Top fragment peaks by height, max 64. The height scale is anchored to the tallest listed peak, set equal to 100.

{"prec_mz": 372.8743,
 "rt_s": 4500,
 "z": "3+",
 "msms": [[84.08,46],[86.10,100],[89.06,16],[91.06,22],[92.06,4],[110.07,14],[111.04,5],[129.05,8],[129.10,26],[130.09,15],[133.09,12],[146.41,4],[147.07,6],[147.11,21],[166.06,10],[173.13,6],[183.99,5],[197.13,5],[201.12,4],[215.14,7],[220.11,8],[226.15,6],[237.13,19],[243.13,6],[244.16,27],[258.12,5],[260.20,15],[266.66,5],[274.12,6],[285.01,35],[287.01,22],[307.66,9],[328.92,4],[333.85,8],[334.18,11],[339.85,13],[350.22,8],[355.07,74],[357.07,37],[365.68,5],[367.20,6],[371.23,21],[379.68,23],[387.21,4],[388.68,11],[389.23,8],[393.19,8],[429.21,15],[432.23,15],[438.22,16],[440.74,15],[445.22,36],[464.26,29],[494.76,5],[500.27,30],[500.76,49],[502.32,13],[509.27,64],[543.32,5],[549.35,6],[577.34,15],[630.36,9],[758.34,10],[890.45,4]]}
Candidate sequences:
* VHINILEIK plus a calcium ion in place of two protons (+37.947 Da), site not determined	0.90
Protein: Small ribosomal subunit protein uS3 (rpsC, A0ABM5M3U0)
Protein positions: 98-106
Neutral mass: 1115.601 Da
Identified fragments: 84.08 = imm K-NH3, 86.10 = imm L/I, 110.07 = imm H, 129.10 = y1-H2O+, 130.09 = y1-NH3+, 147.11 = y1+, 237.13 = b2+, 260.20 = y2+, 339.85 = y8+++, 350.22 = b3+, 367.20 = precursor-NH3+++, 429.21 = b7++, 432.23 = y7-NH3++, 440.74 = y7++, 464.26 = b4+, 500.27 = y8-H2O++, 500.76 = y8-NH3++, 509.27 = y8++, 549.35 = a5+, 577.34 = b5+

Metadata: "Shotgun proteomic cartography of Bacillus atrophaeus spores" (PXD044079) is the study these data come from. The sample is from Bacillus atrophaeus ATCC 9372. Sample conditions: strain: ATCC 9372; material: spores; extract: SDS-PAGE single band, trypsin digest. Digestion was done with trypsin. What were the spectra measured on? Q Exactive HF.